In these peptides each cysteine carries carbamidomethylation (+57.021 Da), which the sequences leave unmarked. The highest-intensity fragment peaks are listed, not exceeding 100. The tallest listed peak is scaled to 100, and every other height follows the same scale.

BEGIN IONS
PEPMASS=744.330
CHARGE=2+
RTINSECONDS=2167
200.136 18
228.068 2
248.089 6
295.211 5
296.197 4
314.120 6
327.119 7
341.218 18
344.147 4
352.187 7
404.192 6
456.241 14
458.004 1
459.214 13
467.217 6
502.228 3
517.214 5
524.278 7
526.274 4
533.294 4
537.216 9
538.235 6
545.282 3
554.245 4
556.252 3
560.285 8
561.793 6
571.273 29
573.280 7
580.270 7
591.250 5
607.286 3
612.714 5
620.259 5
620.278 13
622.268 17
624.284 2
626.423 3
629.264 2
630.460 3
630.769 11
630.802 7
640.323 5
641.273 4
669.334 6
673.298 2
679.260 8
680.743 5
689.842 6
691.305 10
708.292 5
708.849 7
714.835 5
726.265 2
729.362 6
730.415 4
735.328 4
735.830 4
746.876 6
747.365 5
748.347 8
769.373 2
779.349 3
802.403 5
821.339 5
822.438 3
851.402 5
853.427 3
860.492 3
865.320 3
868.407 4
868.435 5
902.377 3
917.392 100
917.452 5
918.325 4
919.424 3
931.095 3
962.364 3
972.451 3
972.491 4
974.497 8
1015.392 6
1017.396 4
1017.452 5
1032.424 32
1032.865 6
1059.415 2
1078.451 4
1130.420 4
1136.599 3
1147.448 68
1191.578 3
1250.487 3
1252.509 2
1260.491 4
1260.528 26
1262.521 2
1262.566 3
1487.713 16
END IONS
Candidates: {"NILDDPEATDNDR": 0.99}
Share of listed intensity explained: 50% | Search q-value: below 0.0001 | Protein's organism: Flavobacterium johnsoniae | Precursor neutral mass: 1486.645 Da | Stretches of unproven order: N1-I2, P6-E7, T9-D10, N11-R13
Annotated peaks: y3 404.192, y5 620.259, y6 691.305, y8 917.392, y9 1032.424, y10 1147.448, y11 1260.528, y11(2+) 630.769, b3 341.218, b4 456.241, b5 571.273, b8 868.407, y6-H2O 673.298, y9-NH3 1015.392, y10-NH3 1130.420, y11-NH3(2+) 622.268, b5-NH3 554.245, b7-H2O 779.349, a2 200.136, precursor-H2O(2+) 735.328, precursor-NH3(2+) 735.830, int(LDD) 344.147

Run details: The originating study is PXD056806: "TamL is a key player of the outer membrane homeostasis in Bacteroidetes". In terms of species, the sample is from Flavobacterium johnsoniae. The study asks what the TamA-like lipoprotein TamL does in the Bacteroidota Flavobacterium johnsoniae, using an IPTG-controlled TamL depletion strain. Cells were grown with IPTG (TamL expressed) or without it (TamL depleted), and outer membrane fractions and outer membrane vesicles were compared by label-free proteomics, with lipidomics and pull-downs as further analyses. Experimental condition: medium: CYE medium. Protein cleavage by trypsin. Source instrument: timsTOF Pro.